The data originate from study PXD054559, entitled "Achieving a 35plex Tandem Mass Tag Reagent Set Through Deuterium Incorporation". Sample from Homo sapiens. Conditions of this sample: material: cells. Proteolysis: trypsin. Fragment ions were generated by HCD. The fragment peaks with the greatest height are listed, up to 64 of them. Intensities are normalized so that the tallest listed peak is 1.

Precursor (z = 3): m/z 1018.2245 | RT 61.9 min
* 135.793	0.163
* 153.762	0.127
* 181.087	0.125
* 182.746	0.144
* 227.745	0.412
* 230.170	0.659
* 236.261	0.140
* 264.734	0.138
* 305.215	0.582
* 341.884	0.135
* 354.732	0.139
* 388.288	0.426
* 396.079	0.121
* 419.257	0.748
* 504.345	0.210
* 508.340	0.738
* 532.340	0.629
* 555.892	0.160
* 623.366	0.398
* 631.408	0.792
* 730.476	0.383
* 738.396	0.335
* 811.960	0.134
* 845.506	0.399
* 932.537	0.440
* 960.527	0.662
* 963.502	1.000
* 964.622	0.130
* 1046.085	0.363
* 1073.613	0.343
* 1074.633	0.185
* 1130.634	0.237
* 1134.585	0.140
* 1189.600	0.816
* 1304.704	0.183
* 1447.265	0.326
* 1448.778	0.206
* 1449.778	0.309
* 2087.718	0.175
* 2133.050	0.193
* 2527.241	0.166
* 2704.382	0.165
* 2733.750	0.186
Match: (tmtpro)-NIVVDDITEQK(tmtpro)PEPQDDGK(tmtpro)
Reliability: 0.99
Mods: a TMTpro tag on the N-terminus, a TMTpro tag on K11 and a TMTpro tag on K19; Elemental formula: C114[13C]21H221N27[15N]6O45; Theoretical neutral mass: 3051.6546 Da; Intensity explained: 59%; Bond coverage: 12 of 18
Interpreted peaks:
intact tag 305.215
b1 419.257
a2 504.345
y2 508.340
b2 532.340
y3 623.366
b3 631.408
b4 730.476
y4 738.396
b5 845.506
b11++ 932.537
b6 960.527
y6 963.502
b7 1073.613
y8 1189.600